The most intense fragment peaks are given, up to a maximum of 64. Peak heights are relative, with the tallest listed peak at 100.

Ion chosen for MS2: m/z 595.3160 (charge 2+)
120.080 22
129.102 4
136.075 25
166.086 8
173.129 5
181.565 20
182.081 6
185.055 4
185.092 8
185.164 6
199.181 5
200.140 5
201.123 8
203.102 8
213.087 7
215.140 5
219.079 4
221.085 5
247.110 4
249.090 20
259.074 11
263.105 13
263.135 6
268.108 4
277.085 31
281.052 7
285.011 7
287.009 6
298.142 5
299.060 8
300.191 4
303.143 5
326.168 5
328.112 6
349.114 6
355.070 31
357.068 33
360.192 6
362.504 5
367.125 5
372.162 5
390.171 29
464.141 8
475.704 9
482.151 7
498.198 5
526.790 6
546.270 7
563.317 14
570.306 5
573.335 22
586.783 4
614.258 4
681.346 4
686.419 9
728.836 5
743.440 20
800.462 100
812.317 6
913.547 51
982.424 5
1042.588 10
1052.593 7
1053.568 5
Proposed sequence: M(ox)ELGGLGERVL
Probability: 99%
Calculated monoisotopic mass: 1188.6173 Da; Precursor mass error: +0.2 ppm; Share of listed intensity explained: 46%; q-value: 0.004; Order taken from the database: G7-L11
Fragment annotation: y5 (573.34), y6 (686.42), y7 (743.44), y8 (800.46), y9 (913.55), y10 (1042.59), b2 (277.09), b3 (390.17), b2-CH4SO (213.09), b2-H2O (259.07), b3-CH4SO (326.17), b3-H2O (372.16), a2 (249.09), parent-CH4SO++ (563.32)

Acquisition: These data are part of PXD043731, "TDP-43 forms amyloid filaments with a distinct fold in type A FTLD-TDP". The sample derives from Homo sapiens. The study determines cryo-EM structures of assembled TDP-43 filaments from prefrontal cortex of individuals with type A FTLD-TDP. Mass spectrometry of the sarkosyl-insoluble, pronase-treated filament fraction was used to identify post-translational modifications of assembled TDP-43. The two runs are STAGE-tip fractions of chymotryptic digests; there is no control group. Protease used: chymotrypsin. The instrument was Orbitrap Eclipse, and the fragmentation method was HCD.